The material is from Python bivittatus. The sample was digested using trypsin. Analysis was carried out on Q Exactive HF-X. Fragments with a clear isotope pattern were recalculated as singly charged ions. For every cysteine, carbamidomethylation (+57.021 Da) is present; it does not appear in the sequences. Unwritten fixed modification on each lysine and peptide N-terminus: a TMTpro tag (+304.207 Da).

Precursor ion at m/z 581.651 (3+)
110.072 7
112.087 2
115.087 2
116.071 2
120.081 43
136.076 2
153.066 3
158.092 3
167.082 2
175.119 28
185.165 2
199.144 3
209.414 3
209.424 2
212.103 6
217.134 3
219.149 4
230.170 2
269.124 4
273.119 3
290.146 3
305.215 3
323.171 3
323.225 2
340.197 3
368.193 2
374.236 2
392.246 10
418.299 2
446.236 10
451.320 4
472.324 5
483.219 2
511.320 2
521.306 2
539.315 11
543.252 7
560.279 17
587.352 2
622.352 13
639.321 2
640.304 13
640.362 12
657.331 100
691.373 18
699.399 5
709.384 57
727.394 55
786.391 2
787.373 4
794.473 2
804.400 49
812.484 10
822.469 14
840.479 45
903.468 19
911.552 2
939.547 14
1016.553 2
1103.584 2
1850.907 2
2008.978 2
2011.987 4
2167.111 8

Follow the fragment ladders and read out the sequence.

Precursor (3+) at m/z 581.651: neutral mass 1741.931 Da.

y fragments, read from the C-terminus, starting with one water and one proton (19.018):
y1 175.119: +156.101 = R
y2 290.146: +115.027 = D
y ion 446.236: +156.090 = tentatively R, or G + V, order unknown
y ion 560.279: +114.043 = N
y ion 657.331: +97.052 = P
y ion 804.400: +147.069 = F
y ion 903.468: +99.068 = V
y ion 1016.553: +113.085 = L/I
y ion 1103.584: +87.031 = S
Delta (MH+ - last y): 639.35 = a stretch of undetermined residues

b ions read from the N-terminal end; the starting point is a proton (1.007):
b1 392.246: +391.239 = S with the terminal +304.21
b2 539.315: +147.069 = F
b3 640.362: +101.047 = T
b4 727.394: +87.032 = S
b5 840.479: +113.085 = L/I
b6 939.547: +99.068 = V

That gives SFTSLVFPN<gap 156.090>DR; these steps do not settle the rest. L stands for leucine or isoleucine, which have the same mass.

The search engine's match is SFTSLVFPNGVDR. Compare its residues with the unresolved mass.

Gap 156.090 -> GV (156.090)
The whole peptide comes to 1741.932 Da, against 1741.931 measured.

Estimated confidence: very strong, 99%
Assignments:
* 112.087 = immonium R-NH3
* 120.081 = immonium F
* 158.092 = y1-NH3
* 175.119 = y1
* 212.103 = internal PN
* 269.124 = internal PNG
* 273.119 = y2-NH3
* 290.146 = y2
* 305.215 = tag ion
* 368.193 = internal PNGV
* 392.246 = b1
* 446.236 = y4
* 483.219 = internal PNGVD
* 511.320 = a2
* 521.306 = b2-H2O
* 539.315 = b2
* 543.252 = y5-NH3
* 560.279 = y5
* 622.352 = b3-H2O
* 639.321 = y6-H2O
* 640.304 = y6-NH3
* 640.362 = b3
* 657.331 = y6
* 699.399 = a4
* 709.384 = b4-H2O
* 727.394 = b4
* 786.391 = y7-H2O
* 787.373 = y7-NH3
* 804.400 = y7
* 812.484 = a5
* 822.469 = b5-H2O
* 840.479 = b5
* 903.468 = y8
* 911.552 = a6
* 939.547 = b6
* 1016.553 = y9
* 1103.584 = y10